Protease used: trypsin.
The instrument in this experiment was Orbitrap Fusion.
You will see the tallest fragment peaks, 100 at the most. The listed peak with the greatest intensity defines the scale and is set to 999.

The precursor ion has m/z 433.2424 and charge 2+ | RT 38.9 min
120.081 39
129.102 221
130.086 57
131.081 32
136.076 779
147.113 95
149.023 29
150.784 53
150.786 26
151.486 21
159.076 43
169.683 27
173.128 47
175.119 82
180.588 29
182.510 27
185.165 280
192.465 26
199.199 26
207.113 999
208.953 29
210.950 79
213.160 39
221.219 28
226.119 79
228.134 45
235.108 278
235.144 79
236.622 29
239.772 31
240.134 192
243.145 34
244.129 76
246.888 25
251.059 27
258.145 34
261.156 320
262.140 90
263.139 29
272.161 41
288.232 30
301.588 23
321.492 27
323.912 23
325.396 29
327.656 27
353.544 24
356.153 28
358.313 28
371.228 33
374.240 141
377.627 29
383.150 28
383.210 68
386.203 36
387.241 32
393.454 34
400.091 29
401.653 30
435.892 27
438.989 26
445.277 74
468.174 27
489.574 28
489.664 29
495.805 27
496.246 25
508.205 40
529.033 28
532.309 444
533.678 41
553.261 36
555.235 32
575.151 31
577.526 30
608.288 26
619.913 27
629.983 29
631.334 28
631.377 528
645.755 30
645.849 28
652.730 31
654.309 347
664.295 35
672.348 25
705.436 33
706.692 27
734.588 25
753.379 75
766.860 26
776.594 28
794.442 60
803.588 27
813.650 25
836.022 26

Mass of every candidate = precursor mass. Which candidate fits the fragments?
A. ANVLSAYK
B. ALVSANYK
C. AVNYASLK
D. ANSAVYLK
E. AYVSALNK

The answer is E. Matched b and y ions by option: 2 for A, 3 for B, 2 for C, 2 for D and 8 for E.

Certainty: 99%
Marked peaks: 147.113: y(1); 261.156: y(2); 374.240: y(3); 445.277: y(4); 532.309: y(5); 631.377: y(6); 794.442: y(7); 235.108: b(2); 129.102: y(1)-H2O; 130.086: y(1)-NH3; 243.145: y(2)-H2O; 244.129: y(2)-NH3; 258.145: y(5)-NH3^2; 207.113: a(2); 131.081: internal-SA-CO; 159.076: internal-SA; 228.134: internal-LN; 235.144: internal-YV-CO; 263.139: internal-YV; 272.161: internal-SAL; 386.203: internal-SALN; 136.076: Imm-Y
Looks chimeric with: IVTGSFDK (2+, m/z 433.73): 213.160: b(2); 262.140: y(2); 371.228: b(4); 553.261: y(5); 654.309: y(6); 753.379: y(7)